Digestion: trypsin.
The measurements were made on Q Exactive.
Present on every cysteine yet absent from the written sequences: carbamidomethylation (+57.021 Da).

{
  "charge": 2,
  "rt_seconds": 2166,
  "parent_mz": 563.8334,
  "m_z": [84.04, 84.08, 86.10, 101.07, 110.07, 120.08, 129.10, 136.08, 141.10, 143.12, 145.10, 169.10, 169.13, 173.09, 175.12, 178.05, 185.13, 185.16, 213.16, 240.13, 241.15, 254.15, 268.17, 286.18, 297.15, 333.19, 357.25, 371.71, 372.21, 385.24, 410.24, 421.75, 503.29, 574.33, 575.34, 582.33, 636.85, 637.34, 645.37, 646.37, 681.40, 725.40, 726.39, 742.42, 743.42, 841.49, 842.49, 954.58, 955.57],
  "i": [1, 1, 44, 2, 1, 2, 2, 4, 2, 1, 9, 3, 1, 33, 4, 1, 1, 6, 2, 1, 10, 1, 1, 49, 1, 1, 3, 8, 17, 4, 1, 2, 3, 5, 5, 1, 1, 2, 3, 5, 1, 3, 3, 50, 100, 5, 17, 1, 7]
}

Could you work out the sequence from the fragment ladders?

The neutral mass calculated from the precursor m/z 563.8334 and charge 2+ is 1125.652 Da.

Reading from the C-terminal end, the y series starts at water plus a proton (19.018):
y1 175.12: +156.10 = R
y3 333.19: +158.07 = a gap, perhaps A + S, or G + T
y5 503.29: +170.10 = a gap, perhaps A + V, or G + L/I
y6 574.33: +71.04 = A
y7 645.37: +71.04 = A
y8 742.42: +97.05 = P
y9 841.49: +99.07 = V
y10 954.58: +113.09 = L/I
What is left from the last y ion to MH+: 172.08 = a gap, perhaps A + T

Series: b; read from: N-terminus; start: a proton (1.007):
b2 173.09: +172.08 = a gap, perhaps A + T
b3 286.18: +113.09 = L/I
b4 385.24: +99.06 = V
b ion 681.40: +296.16 = an unread stretch

Across the two ladders, b 681.40 to the complement of y 503.29: 57.02 = G
Across the two ladders, b 681.40 to the complement of y 333.19: 113.08 = L/I

Reading, N- to C-terminus: [172.08 Da]LVPAAGL[158.07 Da]R (unresolved stretches are given as masses). Leu and Ile weigh the same, so both are written L.

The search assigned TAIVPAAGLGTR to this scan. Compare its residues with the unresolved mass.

172.08: TA, 172.085 by calculation
158.07: GT, 158.069 by calculation
The whole peptide comes to 1125.651 Da, against 1125.652 measured.

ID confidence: confident, 99%
Labelled peaks:
y1 +R	175.12
y3 +GT	333.19
y5 +GL	503.29
y6 +A	574.33
y7 +A	645.37
y8 +P	742.42
y8++	371.71
y9 +V	841.49
y10 +I	954.58
b2 +TA	173.09
b3 +I	286.18
b4 +V	385.24
b8	681.40
b3-H2O	268.17
a2	145.10
a4	357.25
internal PA-CO	141.10
internal PA	169.10
internal AI	185.13
internal IV-CO	185.16
internal IV	213.16
internal PAA	240.13
internal PAAG	297.15
internal PAAGL	410.24
Imm-L/I	86.10